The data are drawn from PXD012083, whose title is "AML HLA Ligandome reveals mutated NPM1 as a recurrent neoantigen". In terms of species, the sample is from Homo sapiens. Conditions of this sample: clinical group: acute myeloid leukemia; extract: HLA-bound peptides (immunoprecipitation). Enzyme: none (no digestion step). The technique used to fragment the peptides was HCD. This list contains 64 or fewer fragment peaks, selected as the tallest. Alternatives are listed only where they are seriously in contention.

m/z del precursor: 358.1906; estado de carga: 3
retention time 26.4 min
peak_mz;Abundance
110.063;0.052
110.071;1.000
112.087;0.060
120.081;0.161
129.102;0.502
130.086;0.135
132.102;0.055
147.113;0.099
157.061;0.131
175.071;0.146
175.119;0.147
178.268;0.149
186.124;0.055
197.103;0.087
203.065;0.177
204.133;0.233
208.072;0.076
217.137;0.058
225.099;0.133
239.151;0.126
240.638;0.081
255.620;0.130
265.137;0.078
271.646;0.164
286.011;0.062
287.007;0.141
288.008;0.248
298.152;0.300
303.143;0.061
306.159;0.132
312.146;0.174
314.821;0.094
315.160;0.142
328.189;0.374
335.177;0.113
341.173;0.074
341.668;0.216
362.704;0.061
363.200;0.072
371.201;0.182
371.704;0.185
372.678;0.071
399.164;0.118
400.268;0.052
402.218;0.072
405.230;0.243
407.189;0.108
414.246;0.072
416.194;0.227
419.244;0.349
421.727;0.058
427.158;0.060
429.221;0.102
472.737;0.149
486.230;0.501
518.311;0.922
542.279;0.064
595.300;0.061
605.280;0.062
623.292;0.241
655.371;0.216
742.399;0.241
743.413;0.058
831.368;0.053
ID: KSDSHVRML - very strong
Modified residues: none
Precursor mass error: +0.4 ppm
Explained intensity: 36%
Observed mass: 1071.550 Da
Marked peaks:
110.071 immonium H
112.087 immonium R-NH3
132.102 y1
328.189 y5 2+
362.704 y6-H2O 2+
371.704 y6 2+
402.218 y3-NH3
419.244 y3
427.158 int SDSH
429.221 y7 2+
472.737 y8 2+
518.311 y4
655.371 y5
742.399 y6
Probable co-eluting peptide: RVDDHLMGK [z=3] - y1 147.113, y2 204.133, y3 335.177, b3 371.201, b4 486.230, b5 623.292